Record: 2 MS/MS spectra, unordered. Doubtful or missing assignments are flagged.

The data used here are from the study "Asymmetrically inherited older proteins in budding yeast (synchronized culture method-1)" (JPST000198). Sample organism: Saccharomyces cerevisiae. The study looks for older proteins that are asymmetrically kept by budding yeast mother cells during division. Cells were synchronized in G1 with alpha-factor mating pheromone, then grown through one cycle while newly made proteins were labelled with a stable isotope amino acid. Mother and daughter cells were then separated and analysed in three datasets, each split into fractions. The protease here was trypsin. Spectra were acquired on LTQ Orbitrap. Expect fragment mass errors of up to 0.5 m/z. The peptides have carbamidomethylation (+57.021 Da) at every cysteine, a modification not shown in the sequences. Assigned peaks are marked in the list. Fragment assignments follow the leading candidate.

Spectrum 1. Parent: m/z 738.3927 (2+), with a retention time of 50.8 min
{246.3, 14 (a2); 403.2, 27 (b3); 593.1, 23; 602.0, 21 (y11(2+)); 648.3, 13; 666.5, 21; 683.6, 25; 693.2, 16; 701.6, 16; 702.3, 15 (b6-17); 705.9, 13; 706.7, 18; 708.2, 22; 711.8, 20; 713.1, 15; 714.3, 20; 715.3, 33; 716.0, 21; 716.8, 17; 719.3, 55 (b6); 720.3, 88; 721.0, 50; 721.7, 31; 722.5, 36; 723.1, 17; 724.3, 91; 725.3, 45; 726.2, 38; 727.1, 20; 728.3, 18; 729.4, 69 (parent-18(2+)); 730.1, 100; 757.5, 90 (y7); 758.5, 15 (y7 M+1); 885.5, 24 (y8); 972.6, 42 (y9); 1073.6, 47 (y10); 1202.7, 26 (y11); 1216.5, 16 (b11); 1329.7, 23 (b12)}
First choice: CLETSKPTVEALK (99%)
Formula: C63H110N16O22S
Share of listed intensity explained: 37%
Source protein: Uncharacterized protein YNL108C (YNL108C, P53929)
Organism: Saccharomyces cerevisiae

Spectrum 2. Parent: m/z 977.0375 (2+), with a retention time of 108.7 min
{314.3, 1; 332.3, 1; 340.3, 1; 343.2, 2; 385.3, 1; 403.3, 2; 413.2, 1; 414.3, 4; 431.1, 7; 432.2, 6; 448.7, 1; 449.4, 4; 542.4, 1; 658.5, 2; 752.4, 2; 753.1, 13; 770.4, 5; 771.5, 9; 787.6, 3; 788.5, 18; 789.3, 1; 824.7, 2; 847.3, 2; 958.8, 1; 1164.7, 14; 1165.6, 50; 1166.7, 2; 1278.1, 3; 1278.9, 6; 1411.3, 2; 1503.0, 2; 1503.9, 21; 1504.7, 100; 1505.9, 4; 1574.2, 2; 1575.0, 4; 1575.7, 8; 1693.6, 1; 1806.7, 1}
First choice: unknown